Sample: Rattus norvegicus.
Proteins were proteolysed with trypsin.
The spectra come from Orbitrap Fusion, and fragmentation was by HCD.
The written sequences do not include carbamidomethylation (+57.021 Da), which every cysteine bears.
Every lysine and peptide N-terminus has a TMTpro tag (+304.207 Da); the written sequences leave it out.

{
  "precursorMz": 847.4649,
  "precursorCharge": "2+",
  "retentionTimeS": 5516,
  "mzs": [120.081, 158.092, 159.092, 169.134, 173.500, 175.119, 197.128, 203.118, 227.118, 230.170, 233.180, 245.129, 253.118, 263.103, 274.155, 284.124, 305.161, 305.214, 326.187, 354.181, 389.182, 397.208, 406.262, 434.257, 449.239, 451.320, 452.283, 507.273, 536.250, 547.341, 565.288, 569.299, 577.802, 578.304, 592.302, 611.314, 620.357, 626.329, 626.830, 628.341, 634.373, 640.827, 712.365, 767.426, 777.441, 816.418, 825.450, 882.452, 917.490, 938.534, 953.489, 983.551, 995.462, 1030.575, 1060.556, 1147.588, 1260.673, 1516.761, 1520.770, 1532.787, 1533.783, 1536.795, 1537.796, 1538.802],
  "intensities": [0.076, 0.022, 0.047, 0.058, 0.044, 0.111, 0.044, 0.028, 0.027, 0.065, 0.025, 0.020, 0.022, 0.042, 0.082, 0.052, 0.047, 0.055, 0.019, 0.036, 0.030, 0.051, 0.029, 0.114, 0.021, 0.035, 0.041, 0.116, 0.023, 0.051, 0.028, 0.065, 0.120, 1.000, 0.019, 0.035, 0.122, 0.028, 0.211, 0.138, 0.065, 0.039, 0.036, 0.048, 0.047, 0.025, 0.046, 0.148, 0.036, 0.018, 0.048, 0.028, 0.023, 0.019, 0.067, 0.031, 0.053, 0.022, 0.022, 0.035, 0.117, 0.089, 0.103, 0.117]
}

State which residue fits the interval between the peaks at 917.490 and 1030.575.
Taking the difference yields 113.085, in agreement with leucine or isoleucine (L/I), residue mass 113.084.

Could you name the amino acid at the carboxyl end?
Residue: arginine (R).

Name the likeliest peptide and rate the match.
ELSPGELVGWFR
Certainty: 0.99

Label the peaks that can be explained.
175.119 -> y1; 565.288 -> y4; 777.441 -> y6; 1060.556 -> y9; 1147.588 -> y10; 1260.673 -> y11; 434.257 -> b1; 547.341 -> b2; 634.373 -> b3; 917.490 -> b6; 1030.575 -> b7; 158.092 -> y1-NH3; 305.161 -> y2-NH3; 406.262 -> a1; 120.081 -> Imm-F; 159.092 -> Imm-W; 305.214 -> tag ion
Probable co-eluting peptide: FMELLEPLNER, 2+, precursor 847.96. Ions: 628.341 -> y5; 712.365 -> b3; 825.450 -> b4; 938.534 -> b5; 983.551 -> y8